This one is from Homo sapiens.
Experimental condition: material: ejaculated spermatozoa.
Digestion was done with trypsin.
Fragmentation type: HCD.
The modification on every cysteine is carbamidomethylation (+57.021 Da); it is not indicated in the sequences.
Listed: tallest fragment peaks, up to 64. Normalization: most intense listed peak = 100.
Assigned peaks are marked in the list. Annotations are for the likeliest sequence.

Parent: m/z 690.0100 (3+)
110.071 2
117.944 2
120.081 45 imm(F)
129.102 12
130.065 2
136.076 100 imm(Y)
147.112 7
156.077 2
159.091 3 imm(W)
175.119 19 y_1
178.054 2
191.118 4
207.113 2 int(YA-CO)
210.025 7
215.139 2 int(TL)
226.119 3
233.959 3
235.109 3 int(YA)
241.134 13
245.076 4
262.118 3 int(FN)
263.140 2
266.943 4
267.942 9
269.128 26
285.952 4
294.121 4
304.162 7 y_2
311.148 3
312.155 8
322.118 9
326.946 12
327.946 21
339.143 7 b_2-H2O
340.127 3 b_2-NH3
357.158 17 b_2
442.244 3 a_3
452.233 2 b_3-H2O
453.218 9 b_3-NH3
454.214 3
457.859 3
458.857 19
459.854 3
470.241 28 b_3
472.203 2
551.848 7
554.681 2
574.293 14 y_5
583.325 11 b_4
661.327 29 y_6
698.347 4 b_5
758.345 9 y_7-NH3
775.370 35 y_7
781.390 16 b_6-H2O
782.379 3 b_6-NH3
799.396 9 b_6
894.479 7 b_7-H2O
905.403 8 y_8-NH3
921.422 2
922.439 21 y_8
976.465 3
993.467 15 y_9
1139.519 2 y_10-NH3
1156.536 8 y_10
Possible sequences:
1. [Acetyl]-QWLIDTLYAFNSGNVER (prob. 99%)
Formula: C94H138N24O29 | Calculated monoisotopic mass: 2067.0062 Da | Explained intensity: 68% | Bond coverage: 13 of 16 | Protein match: 26S proteasome non-ATPase regulatory subunit 13 (PSMD13, Q9UNM6) | Location: 231-247 | Observed mass: 2067.008 Da | Order not shown by the fragments: Q1-W2, G13-V15